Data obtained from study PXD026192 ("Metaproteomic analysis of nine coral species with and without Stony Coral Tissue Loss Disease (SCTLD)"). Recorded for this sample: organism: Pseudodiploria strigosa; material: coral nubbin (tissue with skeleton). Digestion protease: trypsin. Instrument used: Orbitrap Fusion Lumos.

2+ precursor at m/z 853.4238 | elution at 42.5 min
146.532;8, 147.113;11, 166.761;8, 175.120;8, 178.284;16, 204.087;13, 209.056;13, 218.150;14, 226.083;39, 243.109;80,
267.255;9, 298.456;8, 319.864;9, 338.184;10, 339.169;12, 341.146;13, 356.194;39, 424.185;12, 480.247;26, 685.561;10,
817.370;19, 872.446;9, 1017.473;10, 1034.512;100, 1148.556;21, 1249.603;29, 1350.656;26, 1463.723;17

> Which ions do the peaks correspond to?
147.113,y1 +K
218.150,y2 +A
480.247,y4 +FD
1034.512,y9
1148.556,y10 +N
1249.603,y11 +T
1350.656,y12 +T
1463.723,y13 +L
243.109,b2 +NQ
356.194,b3 +L
1017.473,y9-NH3
226.083,b2-NH3
338.184,b3-H2O
339.169,b3-NH3
341.146,internal NPE

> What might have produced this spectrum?
NQLTTNPENTIFDAK
Match confidence: 99%